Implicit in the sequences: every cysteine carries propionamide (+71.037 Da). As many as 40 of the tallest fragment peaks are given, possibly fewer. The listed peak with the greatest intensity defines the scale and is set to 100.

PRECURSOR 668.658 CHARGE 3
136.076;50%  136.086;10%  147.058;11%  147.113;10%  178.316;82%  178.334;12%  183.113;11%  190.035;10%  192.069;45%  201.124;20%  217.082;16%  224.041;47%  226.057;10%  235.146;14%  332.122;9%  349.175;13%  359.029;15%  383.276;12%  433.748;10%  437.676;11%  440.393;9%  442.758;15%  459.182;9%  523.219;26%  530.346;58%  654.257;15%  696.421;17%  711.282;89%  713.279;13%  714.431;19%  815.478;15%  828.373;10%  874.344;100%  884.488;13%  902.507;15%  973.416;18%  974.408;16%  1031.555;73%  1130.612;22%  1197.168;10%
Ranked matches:
- RIIFPSTSEVYGMCSDK 0.99
Calculated mass: 2002.9492 Da
Share of listed intensity explained: 61%
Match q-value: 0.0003
Residues the ladder does not order: R1-I3, P5-S6, S15-D16
Explained peaks:
136.076;50%(imm Y)  136.086;10%(none)  147.058;11%(none)  147.113;10%(y1)  178.316;82%(none)  178.334;12%(none)  183.113;11%(none)  190.035;10%(none)  192.069;45%(none)  201.124;20%(none)  217.082;16%(internal-SE)  224.041;47%(none)  226.057;10%(none)  235.146;14%(none)  332.122;9%(none)  349.175;13%(y3)  359.029;15%(none)  383.276;12%(b3)  433.748;10%(none)  437.676;11%(y7 2+)  440.393;9%(none)  442.758;15%(b8-H2O 2+)  459.182;9%(none)  523.219;26%(y4)  530.346;58%(b4)  654.257;15%(y5)  696.421;17%(b6-H2O)  711.282;89%(y6)  713.279;13%(none)  714.431;19%(b6)  815.478;15%(b7)  828.373;10%(none)  874.344;100%(y7)  884.488;13%(none)  902.507;15%(b8)  973.416;18%(y8)  974.408;16%(none)  1031.555;73%(b9)  1130.612;22%(b10)  1197.168;10%(none)

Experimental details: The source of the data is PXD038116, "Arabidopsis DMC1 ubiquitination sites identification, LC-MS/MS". Recorded for this sample: organism: Arabidopsis thaliana; material: recombinant DMC1 protein purified from Escherichia coli; treatment: in vitro ubiquitination assay. Proteins were proteolysed with trypsin. The instrument in this experiment was Orbitrap Fusion Lumos.